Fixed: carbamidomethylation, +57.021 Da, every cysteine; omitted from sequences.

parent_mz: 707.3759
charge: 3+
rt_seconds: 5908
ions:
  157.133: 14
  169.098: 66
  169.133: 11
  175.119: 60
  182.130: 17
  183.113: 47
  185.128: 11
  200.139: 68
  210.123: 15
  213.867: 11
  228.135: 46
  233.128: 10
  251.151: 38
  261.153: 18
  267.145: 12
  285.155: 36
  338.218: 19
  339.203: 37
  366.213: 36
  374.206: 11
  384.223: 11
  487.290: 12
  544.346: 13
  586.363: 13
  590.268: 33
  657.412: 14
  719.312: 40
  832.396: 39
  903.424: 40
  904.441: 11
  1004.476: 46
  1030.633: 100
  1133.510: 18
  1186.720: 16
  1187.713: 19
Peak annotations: [(175.119, "y1 +R"), (590.268, "y4 +NWD"), (719.312, "y5 +E"), (832.396, "y6 +L"), (903.424, "y7 +A"), (1004.476, "y8 +T"), (1133.510, "y9 +E"), (251.151, "b2 +HL")]
Putative IDs:
1. HLDKLVPALETALENWDR: fairly confident
Modified residues: none | Monoisotopic mass: 2119.1062 Da | Precursor mass error: -0.2 ppm | Backbone bonds with an ion: 8 of 17 | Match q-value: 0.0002 | Order not fixed by the main ion series: H1-L2, D3-L9, N15-D17

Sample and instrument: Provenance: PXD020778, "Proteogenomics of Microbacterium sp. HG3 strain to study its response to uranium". Species sampled: Microbacterium sp. Recorded for this sample: strain: HG3. Enzyme: trypsin. The instrument used was Q Exactive HF.